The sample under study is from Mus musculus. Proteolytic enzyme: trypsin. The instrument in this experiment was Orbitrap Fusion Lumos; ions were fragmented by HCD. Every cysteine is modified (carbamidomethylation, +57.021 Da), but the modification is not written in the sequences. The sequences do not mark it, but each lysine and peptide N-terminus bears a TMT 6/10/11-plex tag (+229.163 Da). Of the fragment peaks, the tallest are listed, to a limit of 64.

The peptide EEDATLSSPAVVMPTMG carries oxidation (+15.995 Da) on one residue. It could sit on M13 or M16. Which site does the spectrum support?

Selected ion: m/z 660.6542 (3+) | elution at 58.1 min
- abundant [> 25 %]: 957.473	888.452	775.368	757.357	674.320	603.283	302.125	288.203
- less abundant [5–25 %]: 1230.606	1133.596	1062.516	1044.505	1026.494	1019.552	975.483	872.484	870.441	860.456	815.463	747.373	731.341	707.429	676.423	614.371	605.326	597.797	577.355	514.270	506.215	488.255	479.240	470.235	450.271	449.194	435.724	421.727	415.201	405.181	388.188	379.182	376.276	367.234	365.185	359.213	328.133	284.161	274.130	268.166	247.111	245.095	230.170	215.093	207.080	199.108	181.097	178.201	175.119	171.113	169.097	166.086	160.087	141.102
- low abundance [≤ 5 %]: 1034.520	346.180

Placement on M13 fits y2 at 207.080 and y4 at 405.181; placement on M16 does not. site: M13 | peptide: EEDATLSSPAVVM(+15.99)PTMG.

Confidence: very strong, 98%
Fragment matches: 207.080 [y2]; 405.181 [y4]; 359.213 [b1]; 488.255 [b2]; 603.283 [b3]; 674.320 [b4]; 775.368 [b5]; 888.452 [b6]; 975.483 [b7]; 1062.516 [b8]; 1230.606 [b10]; 757.357 [b5-H2O]; 870.441 [b6-H2O]; 957.473 [b7-H2O]; 1044.505 [b8-H2O]; 747.373 [a5]; 860.456 [a6]; 1034.520 [a8]; 141.102 [int PA-CO]; 169.097 [int PA]; 171.113 [int AV]; 181.097 [int PT-H2O]; 199.108 [int PT]; 245.095 [int M(+15.99)P]; 247.111 [int VM(+15.99)]; 268.166 [int PAV]; 346.180 [int VVM(+15.99)]; 367.234 [int PAVV]; 514.270 [int PAVVM(+15.99)]; 230.170 [intact tag]